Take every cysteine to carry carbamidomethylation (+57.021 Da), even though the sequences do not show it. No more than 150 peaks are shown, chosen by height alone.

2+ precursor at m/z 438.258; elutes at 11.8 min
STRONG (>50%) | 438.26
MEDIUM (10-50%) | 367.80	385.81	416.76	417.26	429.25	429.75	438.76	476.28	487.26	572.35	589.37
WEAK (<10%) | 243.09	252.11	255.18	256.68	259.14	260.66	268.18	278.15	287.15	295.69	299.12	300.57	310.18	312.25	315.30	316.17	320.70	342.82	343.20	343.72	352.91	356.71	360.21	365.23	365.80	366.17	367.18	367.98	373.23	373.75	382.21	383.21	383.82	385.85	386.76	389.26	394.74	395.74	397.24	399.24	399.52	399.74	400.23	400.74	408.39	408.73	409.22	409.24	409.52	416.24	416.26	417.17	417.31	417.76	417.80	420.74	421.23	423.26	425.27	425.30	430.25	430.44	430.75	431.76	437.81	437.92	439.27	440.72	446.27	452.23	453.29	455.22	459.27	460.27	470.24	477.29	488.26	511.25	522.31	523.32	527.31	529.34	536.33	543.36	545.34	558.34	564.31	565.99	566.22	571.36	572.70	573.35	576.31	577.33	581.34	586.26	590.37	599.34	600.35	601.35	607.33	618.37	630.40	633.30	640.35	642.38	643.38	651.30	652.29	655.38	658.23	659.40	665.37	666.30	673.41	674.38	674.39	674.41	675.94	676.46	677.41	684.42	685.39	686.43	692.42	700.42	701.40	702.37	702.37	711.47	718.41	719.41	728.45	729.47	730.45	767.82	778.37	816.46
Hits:
1) [+43.0058]-SRLSITR 0.60
2) [+43.0058]-SRISITR 0.10
3) other 0.30
I/L variants: identical fragment masses.
Neutral mass: 874.501 Da
Fragment annotation for the first candidate: y3+ 389.26 | y4+ 476.28 | y5+ 589.37 | y6++ 373.23 | b2+ 287.15 | b3+ 400.23 | b4+ 487.26 | b5+ 600.35 | b6+ 701.40 | y2-NH3+ 259.14 | y5-H2O+ 571.36 | y6-NH3+ 728.45 | b3-NH3+ 383.21 | b4-NH3+ 470.24 | a4+ 459.27 | a5+ 572.35 | p-H2O++ 429.25 | p-NH3++ 429.75 | p++ 438.26 | p-NH3++ isotope 430.25 | p-NH3++ 2nd isotope 430.75 | p++ isotope 438.76 | p++ 2nd isotope 439.27 | a4+ isotope 460.27 | y4+ isotope 477.29 | b4+ isotope 488.26 | a5+ isotope 573.35 | y5+ isotope 590.37

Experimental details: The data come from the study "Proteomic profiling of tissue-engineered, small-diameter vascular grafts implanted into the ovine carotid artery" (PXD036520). The sample analysed here came from Ovis aries. Digestion was done with trypsin. Note that the instrument was timsTOF Pro.